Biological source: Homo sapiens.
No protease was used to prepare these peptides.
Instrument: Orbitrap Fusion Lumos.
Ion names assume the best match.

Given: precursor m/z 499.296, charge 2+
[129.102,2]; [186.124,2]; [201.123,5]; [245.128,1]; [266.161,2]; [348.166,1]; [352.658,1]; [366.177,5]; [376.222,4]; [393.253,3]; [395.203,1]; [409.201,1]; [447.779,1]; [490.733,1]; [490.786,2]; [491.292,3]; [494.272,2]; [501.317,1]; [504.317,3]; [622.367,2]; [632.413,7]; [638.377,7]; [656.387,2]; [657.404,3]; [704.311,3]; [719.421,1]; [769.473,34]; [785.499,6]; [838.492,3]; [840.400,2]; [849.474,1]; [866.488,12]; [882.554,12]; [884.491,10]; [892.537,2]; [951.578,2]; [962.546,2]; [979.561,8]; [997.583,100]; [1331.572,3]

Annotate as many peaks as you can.
* 376.222 = y3 +PFL
* 504.317 = y4 +K
* 632.413 = y5 +K
* 769.473 = y6 +H
* 882.554 = y7 +L
* 366.177 = b3 +DLH
* 494.272 = b4 +K
* 622.367 = b5 +K
* 719.421 = b6 +P
* 866.488 = b7 +F
* 348.166 = b3-18
* 201.123 = a2
* 838.492 = a7
* 490.786 = parent-17^2+
* 997.583 = parent
* 501.317 = KKPF internal

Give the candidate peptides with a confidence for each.
DLHKKPFL
How sure: firm, 99%
Could also be: none close